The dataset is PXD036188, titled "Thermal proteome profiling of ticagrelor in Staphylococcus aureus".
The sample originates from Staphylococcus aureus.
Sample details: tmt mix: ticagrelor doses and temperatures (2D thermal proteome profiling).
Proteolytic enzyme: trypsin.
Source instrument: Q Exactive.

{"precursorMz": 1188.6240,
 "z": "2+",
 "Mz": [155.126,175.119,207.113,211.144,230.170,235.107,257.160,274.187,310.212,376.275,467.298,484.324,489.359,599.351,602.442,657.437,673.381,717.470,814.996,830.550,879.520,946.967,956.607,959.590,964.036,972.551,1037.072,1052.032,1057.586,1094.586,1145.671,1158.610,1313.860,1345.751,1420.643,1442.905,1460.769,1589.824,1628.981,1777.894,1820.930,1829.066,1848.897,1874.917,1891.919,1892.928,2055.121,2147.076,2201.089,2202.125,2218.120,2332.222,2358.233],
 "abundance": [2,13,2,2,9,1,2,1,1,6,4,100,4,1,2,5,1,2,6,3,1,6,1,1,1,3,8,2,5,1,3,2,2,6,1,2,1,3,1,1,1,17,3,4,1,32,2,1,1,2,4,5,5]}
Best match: TSDEDAEWEK[+229.1629]K[+229.1629]DPLVR (high)
Modified residues: a TMT 6/10/11-plex tag on K10 and a TMT 6/10/11-plex tag on K11
Chemical formula: C98[13C]8H168N24[15N]2O35
Calculated monoisotopic mass: 2375.2374 Da
Precursor mass error: -1.7 ppm
Intensity explained: 78%
Protein's organism: Staphylococcus aureus
Residues whose order the peaks leave open: T1-S2, P13-L14
Interpreted peaks: 175.119 [y1+], 211.144 [internal PL], 230.170 [whole tag], 257.160 [y2-NH3+], 274.187 [y2+], 310.212 [internal PLV], 467.298 [y4-NH3+], 484.324 [y4+], 599.351 [y5+], 814.996 [y9++], 830.550 [internal K[+229.1629]K[+229.1629]D], 879.520 [y10++], 946.967 [b12++], 956.607 [y6+], 959.590 [internal EK[+229.1629]K[+229.1629]D], 964.036 [y12-NH3++], 972.551 [y12++], 1037.072 [y13++], 1052.032 [b14++], 1094.586 [y14++], 1313.860 [y7+], 1420.643 [b10+], 1442.905 [y8+], 1628.981 [y9+], 1777.894 [b11+], 1829.066 [y11+], 1874.917 [b12-H2O+], 1892.928 [b12+], 2055.121 [y13-H2O+], 2202.125 [b15+]